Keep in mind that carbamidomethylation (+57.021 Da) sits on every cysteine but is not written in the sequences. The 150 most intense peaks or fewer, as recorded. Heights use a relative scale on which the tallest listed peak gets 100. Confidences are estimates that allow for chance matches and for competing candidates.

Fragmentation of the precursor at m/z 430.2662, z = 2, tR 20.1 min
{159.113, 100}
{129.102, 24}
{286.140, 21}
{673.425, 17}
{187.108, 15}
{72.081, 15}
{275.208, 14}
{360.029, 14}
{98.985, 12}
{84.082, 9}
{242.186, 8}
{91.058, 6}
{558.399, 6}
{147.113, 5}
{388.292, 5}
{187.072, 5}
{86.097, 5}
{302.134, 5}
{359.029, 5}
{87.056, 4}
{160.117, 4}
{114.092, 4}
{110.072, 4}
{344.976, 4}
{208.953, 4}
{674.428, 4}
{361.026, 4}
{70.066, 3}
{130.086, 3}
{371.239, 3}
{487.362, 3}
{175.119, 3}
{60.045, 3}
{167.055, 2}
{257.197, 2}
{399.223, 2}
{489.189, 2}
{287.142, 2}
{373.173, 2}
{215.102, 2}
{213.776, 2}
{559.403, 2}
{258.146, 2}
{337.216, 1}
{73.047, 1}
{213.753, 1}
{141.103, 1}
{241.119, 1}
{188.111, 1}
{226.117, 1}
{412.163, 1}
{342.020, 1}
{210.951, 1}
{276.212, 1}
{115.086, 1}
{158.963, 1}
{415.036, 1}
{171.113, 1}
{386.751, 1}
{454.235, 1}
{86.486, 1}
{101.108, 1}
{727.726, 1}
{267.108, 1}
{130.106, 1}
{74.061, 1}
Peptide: SVDAVIKK
Match confidence: high, 99%
Close rivals: -
Modifications: none
Molecular formula: C38H70N10O12
Calculated monoisotopic mass: 858.5175 Da
Bonds covered: 7 of 7
Measured neutral mass: 858.518 Da
Residues the ladder does not order: none
What each peak is: a1 (60.045); imm(V) (72.081); imm(K-NH3) (84.082); imm(L/I) (86.097); imm(K) (101.108); y1-H2O (129.102); y1-NH3 (130.086); y1-H2O 13C (130.106); y1 (147.113); a2 (159.113); a2 13C (160.117); int AV (171.113); int DA (187.072); b2 (187.108); b2 13C (188.111); int VD (215.102); int IK (242.186); y2-H2O (257.197); y2 (275.208); y2 13C (276.212); int VDA (286.140); int VDA 13C (287.142); b3 (302.134); y6++ (337.216); b4 (373.173); y7++ (386.751); y3 (388.292); int DAVI (399.223); y4 (487.362); y5 (558.399); y5 13C (559.403); y6 (673.425); y6 13C (674.428)

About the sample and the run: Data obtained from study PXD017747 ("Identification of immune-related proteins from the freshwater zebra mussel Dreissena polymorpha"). Sample from Dreissena polymorpha. Protease: trypsin. Acquisition instrument: Q Exactive HF.